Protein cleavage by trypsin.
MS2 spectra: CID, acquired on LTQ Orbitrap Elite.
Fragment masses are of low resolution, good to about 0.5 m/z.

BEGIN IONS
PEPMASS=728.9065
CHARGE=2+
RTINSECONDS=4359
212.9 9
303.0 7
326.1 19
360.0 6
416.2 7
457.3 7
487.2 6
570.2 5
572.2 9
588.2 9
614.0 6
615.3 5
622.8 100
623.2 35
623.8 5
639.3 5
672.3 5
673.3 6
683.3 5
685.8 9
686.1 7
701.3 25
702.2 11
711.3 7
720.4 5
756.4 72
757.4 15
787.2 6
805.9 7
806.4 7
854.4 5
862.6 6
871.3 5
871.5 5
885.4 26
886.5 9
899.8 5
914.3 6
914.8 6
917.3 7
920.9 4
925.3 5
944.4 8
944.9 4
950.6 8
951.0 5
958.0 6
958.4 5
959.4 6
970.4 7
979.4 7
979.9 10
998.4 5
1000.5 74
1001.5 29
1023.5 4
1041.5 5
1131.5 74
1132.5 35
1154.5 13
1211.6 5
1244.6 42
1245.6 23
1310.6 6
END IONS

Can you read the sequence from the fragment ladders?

The precursor at m/z 728.9065, charge 2+, has a neutral mass of 1455.798 Da.

Take water plus a proton (19.018) as the start and read the y series from the C-terminus:
y? 303.0: +284.0 = possibly F + H, or H + M(+15.99), or K/Q + R (order not shown)
y? 416.2: +113.2 = L/I
y? 487.2: +71.0 = A
y? 756.4: +269.2 = possibly L/I + R (order not shown)
y? 885.4: +129.0 = E
y? 1000.5: +115.1 = D
y? 1131.5: +131.0 = M
y? 1244.6: +113.1 = L/I
What is left from the last y ion to MH+: 212.2 = possibly D + P, or L/I + V (order not shown)

The b ions, taken from the N-terminus, build up from a proton (1.007):
b2 212.9: +211.9 = possibly D + P, or L/I + V (order not shown)
b3 326.1: +113.2 = L/I
b4 457.3: +131.2 = M
b5 572.2: +114.9 = D
b6 701.3: +129.1 = E
b? 970.4: +269.1 = possibly L/I + R (order not shown)
b? 1041.5: +71.1 = A
b? 1154.5: +113.0 = L/I
b? 1211.6: +57.1 = G
b? 1310.6: +99.0 = V
Last b -> MH+ - H2O (whole peptide): 128.2 = K/Q

Combined: (211.9 Da)LMDE(269.1 Da)ALGV(K/Q). These steps give only the mass of each gap. L = Leu or Ile.

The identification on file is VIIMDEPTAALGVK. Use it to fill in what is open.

211.9: VI, 212.152 by calculation
269.1: PTA, 269.138 by calculation
Calculated mass 1455.801 Da; observed 1455.798 Da.

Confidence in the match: 99%
Peak annotations:
212.9: b_2
303.0: y_3
326.1: b_3
416.2: y_4
457.3: b_4
487.2: y_5
572.2: b_5
622.8: y_12++
673.3: a_6
683.3: b_6-H2O
701.3: b_6
702.2: b_6 iso1
756.4: y_8
757.4: y_8 iso1
885.4: y_9
886.5: y_9 iso1
970.4: b_9
1000.5: y_10
1001.5: y_10 iso1
1023.5: b_10-H2O
1041.5: b_10
1131.5: y_11
1132.5: y_11 iso1
1154.5: b_11
1211.6: b_12
1244.6: y_12
1245.6: y_12 iso1
1310.6: b_13